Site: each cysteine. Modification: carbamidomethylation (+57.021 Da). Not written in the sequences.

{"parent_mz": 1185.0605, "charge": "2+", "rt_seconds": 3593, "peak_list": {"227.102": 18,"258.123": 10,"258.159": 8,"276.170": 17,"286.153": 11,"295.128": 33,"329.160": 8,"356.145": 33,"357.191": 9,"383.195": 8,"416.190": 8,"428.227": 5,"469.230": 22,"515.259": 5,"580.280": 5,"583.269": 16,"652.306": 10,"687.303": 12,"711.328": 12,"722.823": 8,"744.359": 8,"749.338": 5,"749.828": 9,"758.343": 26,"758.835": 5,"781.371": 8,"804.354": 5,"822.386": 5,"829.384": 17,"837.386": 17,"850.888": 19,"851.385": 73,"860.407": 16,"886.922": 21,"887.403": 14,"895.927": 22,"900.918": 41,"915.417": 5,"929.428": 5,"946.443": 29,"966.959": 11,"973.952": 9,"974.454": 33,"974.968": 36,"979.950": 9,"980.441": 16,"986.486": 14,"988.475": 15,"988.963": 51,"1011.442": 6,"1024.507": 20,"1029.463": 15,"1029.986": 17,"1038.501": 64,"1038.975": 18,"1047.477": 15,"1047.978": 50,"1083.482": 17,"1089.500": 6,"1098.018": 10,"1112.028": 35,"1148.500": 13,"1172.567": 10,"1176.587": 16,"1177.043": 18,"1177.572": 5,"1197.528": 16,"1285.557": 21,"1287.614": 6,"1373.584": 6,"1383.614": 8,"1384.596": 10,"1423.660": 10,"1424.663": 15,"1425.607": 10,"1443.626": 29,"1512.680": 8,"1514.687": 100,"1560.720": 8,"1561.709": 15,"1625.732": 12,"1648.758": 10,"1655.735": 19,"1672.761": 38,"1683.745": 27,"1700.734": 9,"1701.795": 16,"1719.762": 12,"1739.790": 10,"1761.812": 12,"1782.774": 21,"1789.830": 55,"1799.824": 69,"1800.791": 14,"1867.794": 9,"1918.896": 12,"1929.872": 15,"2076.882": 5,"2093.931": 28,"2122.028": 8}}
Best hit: FKPEELNQWNHHSAAWVFE
Chance of being right: 0.99
Theoretical neutral mass: 2368.1025 Da | Bond coverage: 10 of 18 | Protein: Nucleoside diphosphate kinase (SMACR_04392, A0A8S8ZKY4) | Species: Sordaria macrospora | Cleavage: one end was not made by the enzyme | Order not fixed by the main ion series: F1-K2, P3-L6, N7-Q8, S13-A15, F18-E19
Peak assignments: 258.159 b2-H2O, 276.170 b2, 295.128 y2, 329.160 int. AAW, 356.145 int. PEE, 357.191 int. AWV, 416.190 int. SAAW, 428.227 int. AAWV, 469.230 int. PEEL, 580.280 y4, 583.269 int. PEELN, 711.328 int. PEELNQ, 804.354 y13-H2O++, 850.888 b14-H2O++, 851.385 b14-NH3++, 886.922 b15-NH3++, 946.443 y8, 979.950 b16-NH3++, 986.486 b8, 988.475 b16++, 1029.463 b17-NH3++, 1038.975 y17-NH3++, 1047.477 y17++, 1083.482 y9, 1172.567 b9, 1197.528 y10, 1383.614 y11, 1423.660 b11, 1424.663 b11 isotope, 1560.720 b12, 1625.732 y13, 1701.795 b14-NH3, 1789.830 b15, 2076.882 y17-NH3, 2093.931 y17

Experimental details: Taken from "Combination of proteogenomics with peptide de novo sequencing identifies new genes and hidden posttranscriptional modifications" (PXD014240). Sample from Sordaria macrospora. Recorded for this sample: strain: R19027 (wild type); genotype: wild type; genome: PRJNA391581; material: mycelium; time: 7 days; medium: BMM liquid medium; method: trypsin digestion, pH 8. Enzyme used for proteolysis: trypsin.